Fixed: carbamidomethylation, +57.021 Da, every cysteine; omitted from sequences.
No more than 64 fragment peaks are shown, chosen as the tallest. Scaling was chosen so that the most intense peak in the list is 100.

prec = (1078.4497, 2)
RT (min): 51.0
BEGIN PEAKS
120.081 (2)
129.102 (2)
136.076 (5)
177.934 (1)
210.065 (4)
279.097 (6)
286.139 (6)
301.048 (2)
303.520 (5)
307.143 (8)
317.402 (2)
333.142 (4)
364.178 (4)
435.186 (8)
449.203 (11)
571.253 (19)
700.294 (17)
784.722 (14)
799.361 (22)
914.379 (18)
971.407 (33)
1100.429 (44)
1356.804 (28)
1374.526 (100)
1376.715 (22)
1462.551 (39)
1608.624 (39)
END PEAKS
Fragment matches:
| m/z | ion |
|---|---|
| 307.143 | y2 +CK |
| 571.253 | y4 +TY |
| 700.294 | y5 +E |
| 799.361 | y6 +V |
| 971.407 | y8 +GD |
| 1374.526 | y11 +NCE |
| 1608.624 | y13 +FS |
| 279.097 | b2 +YD |
| 449.203 | b4 +IG |
| 129.102 | y1-H2O |
| 286.139 | DIG internal |
| 120.081 | imm(F) |
| 136.076 | imm(Y) |
Top hit: YDIGVFSNCEGDVETYCK - high, 99%
Molecular formula: C92H134N22O34S2 | Theoretical neutral mass: 2154.8874 Da | Error: -1.2 ppm | Matched intensity: 58% | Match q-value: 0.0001 | Neutral mass: 2154.885 Da

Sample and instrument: This one is from Chlamydomonas reinhardtii. The protease here was trypsin. Acquisition was done on Q Exactive HF.